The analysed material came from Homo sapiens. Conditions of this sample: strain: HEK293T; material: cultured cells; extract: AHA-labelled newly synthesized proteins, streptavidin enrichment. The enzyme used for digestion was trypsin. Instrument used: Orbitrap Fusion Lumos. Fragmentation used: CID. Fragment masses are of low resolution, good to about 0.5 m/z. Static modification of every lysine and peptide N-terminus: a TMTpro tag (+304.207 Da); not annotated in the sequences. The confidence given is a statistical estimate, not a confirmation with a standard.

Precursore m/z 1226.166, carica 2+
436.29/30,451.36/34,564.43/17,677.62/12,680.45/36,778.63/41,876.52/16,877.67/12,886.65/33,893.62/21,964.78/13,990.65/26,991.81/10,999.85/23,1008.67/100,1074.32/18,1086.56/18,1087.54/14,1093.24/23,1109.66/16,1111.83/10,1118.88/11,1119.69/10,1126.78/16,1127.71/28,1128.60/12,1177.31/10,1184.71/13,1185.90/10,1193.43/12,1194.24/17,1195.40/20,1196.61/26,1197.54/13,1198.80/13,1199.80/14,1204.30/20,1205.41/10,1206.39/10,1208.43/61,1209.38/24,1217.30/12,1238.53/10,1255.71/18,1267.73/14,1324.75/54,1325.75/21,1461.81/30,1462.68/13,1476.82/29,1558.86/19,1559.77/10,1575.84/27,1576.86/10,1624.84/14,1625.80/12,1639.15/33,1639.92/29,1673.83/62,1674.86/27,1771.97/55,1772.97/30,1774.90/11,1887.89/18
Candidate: MPFPVNHGASSEDTLLK
Chance of being right: 99%
Modified residues: only the fixed ones; Molecular formula: C97[13C]14H177N23[15N]4O32S; Calculated monoisotopic mass: 2450.3125 Da; Intensity explained: 62%; Bonds covered: 12 of 16; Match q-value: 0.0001; Residues the ladder does not order: P2-F3, P4-V5, S10-E12
Fragment matches: 1008.67 [y16^2]; 1673.83 [b13]; 1771.97 [y14]; 1324.75 [y10]; 778.63 [y4]; 680.45 [b3]; 451.36 [y1]; 886.65 [y14^2]; 436.29 [b1]; 1461.81 [y11]; 1772.97 [y14 isotope]; 1127.71 [b7]; 1575.84 [y12]; 990.65 [b6]; 1196.61 [y8]; 893.62 [y5]; 1325.75 [y10 isotope]; 1558.86 [b12 or y12-17]; 1255.71 [b9]; 1887.89 [b15]; 564.43 [y2]; 1109.66 [y7 or b7-18]; 876.52 [b5]; 1267.73 [y9]; 1197.54 [y8 isotope]; 1184.71 [b8]; 1462.68 [y11 isotope]; 1128.60 [b7 isotope]; 677.62 [y3]; 1217.30 [prec-18^2]; 1774.90 [b14]; 1576.86 [y12 isotope]; 1185.90 [b8 isotope]; 991.81 [b6 isotope]